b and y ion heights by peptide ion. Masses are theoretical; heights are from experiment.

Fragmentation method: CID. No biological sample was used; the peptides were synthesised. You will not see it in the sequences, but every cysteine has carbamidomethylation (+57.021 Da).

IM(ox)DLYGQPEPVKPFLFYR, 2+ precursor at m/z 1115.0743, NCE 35
[
338.182: 0.9 (y(2)+)
376.154: 4.8 (b(3)+)
485.251: 3.3 (y(3)+)
489.238: 2.4 (b(4)+)
583.840: 2.5 (y(9)++)
598.335: 2.4 (y(4)+)
648.361: 0.3 (y(10)++)
652.301: 2.7 (b(5)+)
694.350: 0.2 (b(12)++)
696.887: 3.6 (y(11)++)
709.323: 1.2 (b(6)+)
745.403: 2.5 (y(5)+)
760.917: 0.5 (y(12)++)
789.427: 11.5 (y(13)++)
816.411: 0.1 (b(14)++)
837.381: 7.8 (b(7)+)
842.456: 49.0 (y(6)+)
870.959: 5.2 (y(14)++)
872.953: 0.4 (b(15)++)
927.501: 47.7 (y(15)++)
934.434: 0.7 (b(8)+)
946.487: 0.3 (b(16)++)
970.551: 13.9 (y(7)+)
1058.532: 1.3 (y(17)++)
1063.476: 5.2 (b(9)+)
1069.619: 3.5 (y(8)+)
1160.529: 0.3 (b(10)+)
1166.672: 37.3 (y(9)+)
1259.598: 3.3 (b(11)+)
1295.715: 3.1 (y(10)+)
1387.693: 1.6 (b(12)+)
1392.767: 100.0 (y(11)+)
1484.745: 0.4 (b(13)+)
1520.826: 2.9 (y(12)+)
1577.848: 14.5 (y(13)+)
1631.814: 0.4 (b(14)+)
1740.911: 4.3 (y(14)+)
1744.898: 0.8 (b(15)+)
1853.995: 0.3 (y(15)+)
1891.966: 0.4 (b(16)+)
1969.022: 0.6 (y(16)+)
]

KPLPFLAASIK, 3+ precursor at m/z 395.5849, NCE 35
[
147.113: 1.0 (y(1)+)
170.123: 0.1 (b(3)++)
174.118: 0.2 (y(3)++)
209.637: 1.7 (y(4)++)
218.650: 0.2 (b(4)++)
226.155: 4.8 (b(2)+)
245.155: 27.1 (y(5)++)
260.197: 1.5 (y(2)+)
292.184: 4.6 (b(5)++)
301.697: 24.8 (y(6)++)
339.239: 3.1 (b(3)+)
347.229: 15.3 (y(3)+)
348.726: 79.3 (b(6)++)
375.231: 3.6 (y(7)++)
384.244: 46.5 (b(7)++)
418.266: 39.2 (y(4)+)
419.763: 16.1 (b(8)++)
423.758: 1.8 (y(8)++)
436.292: 11.2 (b(4)+)
463.279: 2.2 (b(9)++)
480.300: 6.7 (y(9)++)
489.303: 100.0 (y(5)+)
519.821: 0.8 (b(10)++)
528.826: 1.0 (y(10)++)
583.360: 52.7 (b(5)+)
602.387: 15.5 (y(6)+)
696.444: 18.6 (b(6)+)
749.456: 0.6 (y(7)+)
767.481: 1.5 (b(7)+)
838.519: 0.1 (b(8)+)
846.508: 0.1 (y(8)+)
925.551: 0.1 (b(9)+)
]

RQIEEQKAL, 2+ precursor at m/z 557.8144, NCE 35
[
203.139: 4.7 (y(2)+)
264.150: 0.2 (b(4)++)
285.167: 2.0 (b(2)+)
328.672: 1.0 (b(5)++)
331.234: 6.0 (y(3)+)
392.701: 0.4 (b(6)++)
398.251: 9.6 (b(3)+)
456.749: 16.0 (b(7)++)
459.293: 6.7 (y(4)+)
492.267: 100.0 (b(8)++)
527.294: 19.6 (b(4)+)
588.335: 2.4 (y(5)+)
656.336: 27.4 (b(5)+)
717.378: 1.4 (y(6)+)
784.395: 52.7 (b(6)+)
830.462: 0.6 (y(7)+)
912.490: 22.5 (b(7)+)
958.520: 0.4 (y(8)+)
983.527: 0.1 (b(8)+)
]

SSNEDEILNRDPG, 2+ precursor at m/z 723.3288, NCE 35
[
288.119: 10.1 (y(3)+)
289.114: 2.1 (b(3)+)
336.177: 0.1 (y(6)++)
418.157: 3.6 (b(4)+)
444.220: 19.2 (y(4)+)
457.241: 0.1 (y(8)++)
533.184: 5.6 (b(5)+)
558.263: 48.8 (y(5)+)
579.773: 1.9 (b(10)++)
636.297: 7.6 (y(11)++)
637.286: 48.2 (b(11)++)
662.226: 8.2 (b(6)+)
671.347: 55.2 (y(6)+)
679.813: 1.5 (y(12)++)
685.813: 13.1 (b(12)++)
775.310: 16.9 (b(7)+)
784.431: 19.5 (y(7)+)
888.395: 17.8 (b(8)+)
913.474: 10.6 (y(8)+)
1002.437: 7.2 (b(9)+)
1028.501: 12.0 (y(9)+)
1157.543: 2.8 (y(10)+)
1158.539: 27.3 (b(10)+)
1271.586: 0.5 (y(11)+)
1273.566: 100.0 (b(11)+)
1370.618: 0.3 (b(12)+)
]

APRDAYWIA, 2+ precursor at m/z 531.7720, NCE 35
[
169.097: 0.1 (b(2)+)
203.139: 5.0 (y(2)+)
256.135: 0.1 (b(5)++)
325.198: 0.8 (b(3)+)
337.666: 0.1 (b(6)++)
389.218: 1.7 (y(3)+)
430.706: 20.3 (b(7)++)
440.225: 0.5 (b(4)+)
487.248: 100.0 (b(8)++)
496.253: 0.6 (y(8)++)
511.262: 0.9 (b(5)+)
552.282: 0.3 (y(4)+)
623.319: 0.1 (y(5)+)
674.326: 4.9 (b(6)+)
738.346: 0.1 (y(6)+)
860.405: 33.2 (b(7)+)
894.447: 0.1 (y(7)+)
973.489: 0.3 (b(8)+)
991.500: 0.1 (y(8)+)
]

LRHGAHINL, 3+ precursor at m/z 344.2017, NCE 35
[
132.102: 6.8 (y(1)+)
135.600: 0.1 (b(2)++)
204.129: 2.9 (b(3)++)
232.640: 0.3 (b(4)++)
246.145: 5.0 (y(2)+)
268.159: 1.4 (b(5)++)
270.192: 1.2 (b(2)+)
284.166: 0.2 (y(5)++)
312.677: 0.8 (y(6)++)
336.688: 9.1 (b(6)++)
359.229: 1.3 (y(3)+)
381.206: 0.6 (y(7)++)
393.230: 20.5 (b(7)++)
407.251: 1.8 (b(3)+)
450.252: 100.0 (b(8)++)
459.257: 12.6 (y(8)++)
464.273: 0.3 (b(4)+)
496.288: 0.1 (y(4)+)
535.310: 1.2 (b(5)+)
567.325: 0.1 (y(5)+)
624.346: 1.0 (y(6)+)
672.369: 1.4 (b(6)+)
785.453: 0.1 (b(7)+)
]

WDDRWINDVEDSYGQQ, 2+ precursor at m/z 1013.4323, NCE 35
[
302.114: 0.2 (b(2)+)
332.156: 7.1 (y(3)+)
417.140: 1.1 (b(3)+)
495.220: 10.8 (y(4)+)
551.241: 6.9 (b(8)++)
573.242: 11.7 (b(4)+)
582.252: 12.1 (y(5)+)
665.297: 2.0 (b(10)++)
697.279: 14.2 (y(6)+)
722.810: 2.0 (b(11)++)
759.321: 14.5 (b(5)+)
766.326: 5.0 (b(12)++)
805.366: 4.9 (y(13)++)
826.321: 38.7 (y(7)+)
847.858: 8.8 (b(13)++)
862.879: 6.1 (y(14)++)
872.405: 74.5 (b(6)+)
876.368: 10.9 (b(14)++)
920.393: 2.1 (y(15)++)
925.390: 22.4 (y(8)+)
940.398: 100.0 (b(15)++)
986.448: 38.7 (b(7)+)
1040.417: 4.8 (y(9)+)
1101.475: 38.5 (b(8)+)
1154.460: 28.4 (y(10)+)
1200.543: 97.3 (b(9)+)
1267.544: 9.9 (y(11)+)
1329.586: 64.8 (b(10)+)
1444.613: 50.7 (b(11)+)
1453.623: 7.1 (y(12)+)
1531.645: 26.5 (b(12)+)
1609.724: 2.1 (y(13)+)
1694.708: 46.3 (b(13)+)
1724.751: 1.7 (y(14)+)
1751.730: 13.0 (b(14)+)
1879.788: 3.3 (b(15)+)
]

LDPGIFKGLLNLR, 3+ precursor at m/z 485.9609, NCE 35
[
175.119: 0.1 (y(1)+)
229.118: 11.9 (b(2)+)
258.169: 0.2 (y(4)++)
288.203: 0.1 (y(2)+)
314.711: 0.1 (y(5)++)
326.171: 0.2 (b(3)+)
343.221: 0.1 (y(6)++)
383.193: 0.3 (b(4)+)
386.224: 0.2 (b(7)++)
402.246: 0.7 (y(3)+)
414.734: 0.2 (b(8)++)
471.276: 1.3 (b(9)++)
480.803: 0.1 (y(8)++)
496.277: 0.8 (b(5)+)
515.330: 1.2 (y(4)+)
527.818: 0.4 (b(10)++)
537.345: 1.3 (y(9)++)
565.856: 2.5 (y(10)++)
584.840: 0.1 (b(11)++)
614.382: 100.0 (y(11)++)
628.414: 0.1 (y(5)+)
641.382: 0.1 (b(12)++)
643.345: 0.2 (b(6)+)
671.896: 4.0 (y(12)++)
685.436: 1.5 (y(6)+)
771.440: 0.1 (b(7)+)
813.531: 0.1 (y(7)+)
828.461: 0.1 (b(8)+)
941.545: 0.1 (b(9)+)
960.599: 0.1 (y(8)+)
1054.630: 0.1 (b(10)+)
]

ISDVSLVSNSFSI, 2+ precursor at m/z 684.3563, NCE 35
[
201.123: 0.6 (b(2)+)
219.134: 4.5 (y(2)+)
316.150: 3.1 (b(3)+)
366.202: 2.0 (y(3)+)
415.219: 8.8 (b(4)+)
453.234: 8.9 (y(4)+)
502.251: 5.6 (b(5)+)
567.277: 5.7 (y(5)+)
615.335: 44.6 (b(6)+)
654.309: 100.0 (y(6)+)
714.403: 65.0 (b(7)+)
753.378: 63.7 (y(7)+)
801.435: 5.8 (b(8)+)
866.462: 8.1 (y(8)+)
915.478: 17.6 (b(9)+)
953.494: 21.7 (y(9)+)
1002.510: 2.9 (b(10)+)
1052.562: 1.2 (y(10)+)
1149.579: 11.1 (b(11)+)
1236.611: 3.4 (b(12)+)
]

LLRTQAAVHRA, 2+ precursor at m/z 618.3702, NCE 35
[
227.175: 3.6 (b(2)+)
246.156: 5.6 (y(2)+)
277.164: 7.5 (y(5)++)
312.682: 0.4 (y(6)++)
376.712: 0.3 (y(7)++)
377.732: 0.6 (b(7)++)
383.215: 24.1 (y(3)+)
383.277: 24.1 (b(3)+)
427.236: 3.4 (y(8)++)
427.266: 3.4 (b(8)++)
482.283: 16.6 (y(4)+)
484.324: 4.7 (b(4)+)
495.796: 10.1 (b(9)++)
505.286: 11.8 (y(9)++)
553.320: 54.1 (y(5)+)
561.828: 8.0 (y(10)++)
573.846: 100.0 (b(10)++)
612.383: 3.0 (b(5)+)
624.358: 8.9 (y(6)+)
683.420: 4.7 (b(6)+)
752.416: 17.3 (y(7)+)
754.457: 13.2 (b(7)+)
853.464: 96.9 (y(8)+)
853.525: 96.9 (b(8)+)
990.584: 19.3 (b(9)+)
1009.565: 0.8 (y(9)+)
]

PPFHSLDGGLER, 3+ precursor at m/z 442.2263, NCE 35
[
152.584: 0.1 (y(2)++)
175.119: 5.7 (y(1)+)
195.113: 0.5 (b(2)+)
209.126: 1.5 (y(3)++)
237.637: 0.6 (y(4)++)
240.124: 8.5 (b(4)++)
266.148: 1.4 (y(5)++)
283.640: 30.2 (b(5)++)
304.162: 7.7 (y(2)+)
323.661: 13.8 (y(6)++)
340.182: 22.6 (b(6)++)
342.181: 1.7 (b(3)+)
380.203: 5.1 (y(7)++)
397.695: 100.0 (b(7)++)
417.246: 6.5 (y(3)+)
426.206: 10.8 (b(8)++)
454.717: 1.9 (b(9)++)
474.267: 12.7 (y(4)+)
479.240: 17.2 (b(4)+)
492.249: 4.7 (y(9)++)
511.259: 1.3 (b(10)++)
531.289: 61.5 (y(5)+)
566.272: 22.3 (b(5)+)
575.780: 3.2 (b(11)++)
614.309: 34.8 (y(11)++)
646.315: 97.2 (y(6)+)
679.356: 9.1 (b(6)+)
759.400: 4.4 (y(7)+)
794.383: 1.3 (b(7)+)
846.432: 3.2 (y(8)+)
851.405: 0.5 (b(8)+)
908.426: 1.0 (b(9)+)
983.490: 0.3 (y(9)+)
1021.510: 0.4 (b(10)+)
]

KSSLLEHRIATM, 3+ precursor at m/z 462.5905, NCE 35
[
150.058: 15.8 (y(1)+)
152.087: 0.2 (b(3)++)
216.134: 0.4 (b(2)+)
251.106: 17.2 (y(2)+)
265.171: 0.4 (b(5)++)
296.168: 0.4 (y(5)++)
303.166: 0.3 (b(3)+)
322.143: 2.1 (y(3)+)
329.692: 0.7 (b(6)++)
364.697: 26.4 (y(6)++)
398.222: 12.2 (b(7)++)
416.250: 3.1 (b(4)+)
429.219: 3.6 (y(7)++)
435.227: 6.8 (y(4)+)
476.272: 6.7 (b(8)++)
485.761: 5.1 (y(8)++)
529.334: 4.3 (b(5)+)
532.814: 10.1 (b(9)++)
542.303: 3.1 (y(9)++)
568.333: 26.0 (b(10)++)
585.819: 26.8 (y(10)++)
591.328: 12.9 (y(5)+)
618.857: 67.4 (b(11)++)
629.335: 100.0 (y(11)++)
658.377: 4.7 (b(6)+)
728.387: 12.4 (y(6)+)
795.436: 0.5 (b(7)+)
857.430: 4.4 (y(7)+)
951.537: 0.1 (b(8)+)
970.514: 1.1 (y(8)+)
1064.621: 0.1 (b(9)+)
1083.598: 0.2 (y(9)+)
]